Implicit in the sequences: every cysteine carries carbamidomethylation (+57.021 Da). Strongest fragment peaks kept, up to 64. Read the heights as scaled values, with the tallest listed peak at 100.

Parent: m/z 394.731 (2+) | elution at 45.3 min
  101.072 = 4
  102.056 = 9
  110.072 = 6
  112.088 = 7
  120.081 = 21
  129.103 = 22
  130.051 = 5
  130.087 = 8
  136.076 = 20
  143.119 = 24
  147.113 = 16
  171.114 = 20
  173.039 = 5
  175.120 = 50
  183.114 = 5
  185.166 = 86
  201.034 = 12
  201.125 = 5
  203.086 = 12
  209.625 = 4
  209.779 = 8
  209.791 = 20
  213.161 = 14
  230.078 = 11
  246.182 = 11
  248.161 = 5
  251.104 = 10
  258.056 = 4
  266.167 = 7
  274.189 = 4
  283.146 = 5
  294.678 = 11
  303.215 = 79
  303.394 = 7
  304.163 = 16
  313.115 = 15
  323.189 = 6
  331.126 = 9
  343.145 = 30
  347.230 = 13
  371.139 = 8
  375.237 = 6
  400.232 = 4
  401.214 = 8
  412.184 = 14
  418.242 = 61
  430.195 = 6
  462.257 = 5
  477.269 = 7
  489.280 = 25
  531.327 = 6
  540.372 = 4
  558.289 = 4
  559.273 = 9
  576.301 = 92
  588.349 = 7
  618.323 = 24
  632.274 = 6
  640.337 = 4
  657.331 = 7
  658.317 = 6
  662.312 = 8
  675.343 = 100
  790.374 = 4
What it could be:
1. LVNDTVK, secure
Chemical formula: C34H61N9O12
Calculated mass: 787.4440 Da
Explained intensity: 29%
Bond coverage: 5 of 6
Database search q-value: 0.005
Peak labels:
* 129.103 = y1-18
* 130.087 = y1-17
* 147.113 = y1
* 185.166 = a2
* 213.161 = b2
* 246.182 = y2
* 313.115 = internal NDT-18
* 331.126 = internal NDT
* 347.230 = y3
* 430.195 = internal VNDT
* 462.257 = y4
* 558.289 = y5-18
* 559.273 = y5-17
* 576.301 = y5

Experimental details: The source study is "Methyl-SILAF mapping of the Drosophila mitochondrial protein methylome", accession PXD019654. Species: Drosophila melanogaster. The protease used was trypsin. The fragments were produced by HCD.